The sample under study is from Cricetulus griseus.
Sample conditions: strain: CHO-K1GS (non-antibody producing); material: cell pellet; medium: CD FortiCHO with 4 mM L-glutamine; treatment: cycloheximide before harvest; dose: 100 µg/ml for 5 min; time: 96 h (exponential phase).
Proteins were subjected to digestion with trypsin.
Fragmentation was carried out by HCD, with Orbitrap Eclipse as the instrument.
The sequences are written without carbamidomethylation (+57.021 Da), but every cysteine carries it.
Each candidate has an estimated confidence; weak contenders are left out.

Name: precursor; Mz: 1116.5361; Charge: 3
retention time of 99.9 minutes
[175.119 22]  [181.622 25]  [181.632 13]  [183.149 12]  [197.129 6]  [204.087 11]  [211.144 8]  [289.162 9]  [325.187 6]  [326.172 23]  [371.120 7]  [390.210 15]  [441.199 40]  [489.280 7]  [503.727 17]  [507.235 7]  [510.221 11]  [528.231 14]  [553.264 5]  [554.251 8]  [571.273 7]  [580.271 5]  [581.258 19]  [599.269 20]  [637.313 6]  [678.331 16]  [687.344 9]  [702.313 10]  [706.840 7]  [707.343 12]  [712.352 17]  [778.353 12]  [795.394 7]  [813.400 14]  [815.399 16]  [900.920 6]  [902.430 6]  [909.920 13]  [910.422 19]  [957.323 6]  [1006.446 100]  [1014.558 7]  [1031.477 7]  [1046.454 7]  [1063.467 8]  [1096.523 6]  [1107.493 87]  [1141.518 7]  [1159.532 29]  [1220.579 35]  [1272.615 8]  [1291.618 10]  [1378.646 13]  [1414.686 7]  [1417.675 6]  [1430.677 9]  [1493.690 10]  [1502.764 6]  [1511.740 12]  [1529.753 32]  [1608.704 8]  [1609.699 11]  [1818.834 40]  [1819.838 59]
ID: LPGTMSVESEQLTGVPLDDSAITPMCEVTGGR [99%]
PTMs: only the fixed ones
Elemental formula: C139H231N37O52S3
Share of listed intensity explained: 73%
Bonds covered: 19 of 31
Stretches of unproven order: L1-P2, G3-E8, T13-G14, P16-L17, P24-M25, C26-E27
Assigned peaks: y1 +R at 175.119, y3 +GG at 289.162, y4 +T at 390.210, y5 +V at 489.280, y7 +CE at 778.353, y9 +PM at 1006.446, y9++ at 503.727, y10 +T at 1107.493, y10++ at 554.251, y11 +I at 1220.579, y12 +A at 1291.618, y13 +S at 1378.646, y15 +DD at 1608.704, y17 +PL at 1818.834, y17++ at 909.920, b2 +LP at 211.144, b8 at 815.399, b9 +S at 902.430, b10 +E at 1031.477, b11 +Q at 1159.532, b12 +L at 1272.615, b14 +TG at 1430.677, b15 +V at 1529.753, y12-H2O++ at 637.313, y17-H2O++ at 900.920, b11-H2O at 1141.518, b15-H2O at 1511.740, a2 at 183.149, int. VP at 197.129, int. PLD at 326.172, int. PLDD at 441.199, int. PLDDS at 528.231, int. PLDDSA at 599.269, y17++ isotope at 910.422, y15 isotope at 1609.699, y17 isotope at 1819.838